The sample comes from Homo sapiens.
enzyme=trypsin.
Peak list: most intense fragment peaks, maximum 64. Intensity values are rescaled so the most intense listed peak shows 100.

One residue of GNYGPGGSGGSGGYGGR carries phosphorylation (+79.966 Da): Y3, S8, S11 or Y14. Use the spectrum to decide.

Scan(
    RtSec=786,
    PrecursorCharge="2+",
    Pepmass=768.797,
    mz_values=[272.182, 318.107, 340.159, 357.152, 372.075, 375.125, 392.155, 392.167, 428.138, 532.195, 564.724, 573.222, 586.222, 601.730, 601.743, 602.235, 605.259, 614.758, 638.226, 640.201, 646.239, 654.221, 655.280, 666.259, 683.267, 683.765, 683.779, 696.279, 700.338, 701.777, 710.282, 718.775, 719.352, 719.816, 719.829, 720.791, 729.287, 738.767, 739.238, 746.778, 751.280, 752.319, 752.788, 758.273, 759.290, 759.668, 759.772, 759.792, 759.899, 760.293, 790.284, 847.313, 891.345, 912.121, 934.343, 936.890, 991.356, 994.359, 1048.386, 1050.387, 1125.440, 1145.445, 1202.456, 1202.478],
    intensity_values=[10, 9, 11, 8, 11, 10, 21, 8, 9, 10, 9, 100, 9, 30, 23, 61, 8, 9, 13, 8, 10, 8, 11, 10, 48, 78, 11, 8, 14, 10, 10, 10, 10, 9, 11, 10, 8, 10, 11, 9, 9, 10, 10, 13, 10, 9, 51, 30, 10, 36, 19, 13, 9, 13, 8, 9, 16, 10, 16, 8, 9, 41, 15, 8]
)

Y14, not S11, is consistent with y4+ at 532.195, y6+ at 646.239 and b11+ at 891.345. With the modification on Y14 there is a fit to y4+ at 532.195, y8+ at 790.284 and y9+ at 847.313; with it on S8 there is not. Judged by y13++ at 573.222, y14++ at 601.730 and y13+ at 1145.445, the fit is to Y14 and not to Y3. The site is Y14: GNYGPGGSGGSGGY(ph)GGR.

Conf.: 0.99
Peak annotations: 532.195 [y4+] | 646.239 [y6+] | 790.284 [y8+] | 847.313 [y9+] | 934.343 [y10+] | 991.356 [y11+] | 1048.386 [y12+] | 1145.445 [y13+] | 573.222 [y13++] | 1202.456 [y14+] | 601.730 [y14++] | 683.267 [y15++] | 392.155 [b4+] | 891.345 [b11+] | 318.107 [b3-NH3+] | 375.125 [b4-NH3+] | 586.222 [b7-NH3+] | 729.287 [b9-H2O+] | 719.816 [p-H3PO4++] | 759.792 [p-H2O++] | 760.293 [p-NH3++] | 683.765 [y15++ iso1]